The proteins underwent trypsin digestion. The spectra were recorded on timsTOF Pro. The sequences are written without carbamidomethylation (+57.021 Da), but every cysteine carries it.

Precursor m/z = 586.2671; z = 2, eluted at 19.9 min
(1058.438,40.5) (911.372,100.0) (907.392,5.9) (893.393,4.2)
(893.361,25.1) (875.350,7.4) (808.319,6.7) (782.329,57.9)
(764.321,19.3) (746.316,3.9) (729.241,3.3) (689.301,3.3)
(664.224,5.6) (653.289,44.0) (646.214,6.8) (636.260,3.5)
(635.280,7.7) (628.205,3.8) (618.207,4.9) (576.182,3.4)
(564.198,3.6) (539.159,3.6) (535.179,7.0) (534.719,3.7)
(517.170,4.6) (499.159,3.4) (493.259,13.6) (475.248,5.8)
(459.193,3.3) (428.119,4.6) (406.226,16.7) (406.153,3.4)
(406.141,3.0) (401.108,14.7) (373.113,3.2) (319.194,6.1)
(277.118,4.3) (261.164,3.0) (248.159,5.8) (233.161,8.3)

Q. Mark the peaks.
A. [(248.16, "y2 +TK"), (319.19, "y3 +A"), (406.23, "y4 +S"), (493.26, "y5 +S"), (653.29, "y6 +C"), (782.33, "y7 +E"), (911.37, "y8 +E"), (1058.44, "y9 +F"), (475.25, "y5-H2O"), (635.28, "y6-H2O"), (636.26, "y6-NH3"), (764.32, "y7-H2O"), (893.36, "y8-H2O"), (233.16, "a2"), (277.12, "internal FE")]

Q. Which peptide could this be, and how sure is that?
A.
* LFEECSSATK (99%)

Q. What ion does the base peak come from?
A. The identity of the m/z 911.372 peak is y8: the last 8 residues (EECSSATK), charge 1+.

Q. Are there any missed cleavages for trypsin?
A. Zero.

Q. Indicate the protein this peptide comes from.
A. Uncharacterized protein LOC113057291 (LOC113057291, A0A6P6LAH0, Carassius auratus), residues 133 to 142.

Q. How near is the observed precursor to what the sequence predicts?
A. The theoretical value, m/z 586.2686, yields a relative error of -2.6 ppm.